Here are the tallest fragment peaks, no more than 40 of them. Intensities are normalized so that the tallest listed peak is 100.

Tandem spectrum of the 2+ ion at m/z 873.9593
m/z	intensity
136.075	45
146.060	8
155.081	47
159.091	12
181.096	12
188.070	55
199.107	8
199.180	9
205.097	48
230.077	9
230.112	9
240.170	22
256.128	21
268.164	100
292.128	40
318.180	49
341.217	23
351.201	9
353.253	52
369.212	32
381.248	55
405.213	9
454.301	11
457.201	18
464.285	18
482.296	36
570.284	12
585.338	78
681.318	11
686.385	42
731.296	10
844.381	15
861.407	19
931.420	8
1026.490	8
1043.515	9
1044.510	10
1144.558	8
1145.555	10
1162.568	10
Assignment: YQLNDNISITPGLIW - secure, 99%
Chemical formula: C81H123N19O24
Calculated monoisotopic mass: 1745.8988 Da
Error: +3.0 ppm
Bond coverage: 7 of 14
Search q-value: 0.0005
Measured neutral mass: 1745.904 Da
Peptide ends: one end was not made by the enzyme
Residues whose order the peaks leave open: Y1-Q2, N4-I7, S8-I9, P11-L13
Peak labels: imm. Y at 136.075, PG internal at 155.081, imm. W at 159.091, TP-H2O internal at 181.096, TP internal at 199.107, y1 at 205.097, ND internal at 230.077, TPG internal at 256.128, PGL internal at 268.164, b2 at 292.128, y2 at 318.180, ITPG internal at 369.212, PGLI internal at 381.248, b3 at 405.213, LNDN internal at 457.201, y5 at 585.338, y6 at 686.385, b6-NH3 at 731.296, b7-NH3 at 844.381, b7 at 861.407, b8-NH3 at 931.420, b9-H2O at 1043.515, b9-H2O M+1 at 1044.510, b10-H2O at 1144.558, b10-H2O M+1 at 1145.555, b10 at 1162.568

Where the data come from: Species: Phormidium sp. OSCR. The sample: material: cell pellet; treatment: 13C-bicarbonate (2% 13C); setting: stirred photobioreactor, 16:8 h light:dark. Digestion enzyme: trypsin. Acquisition: HCD on Q Exactive.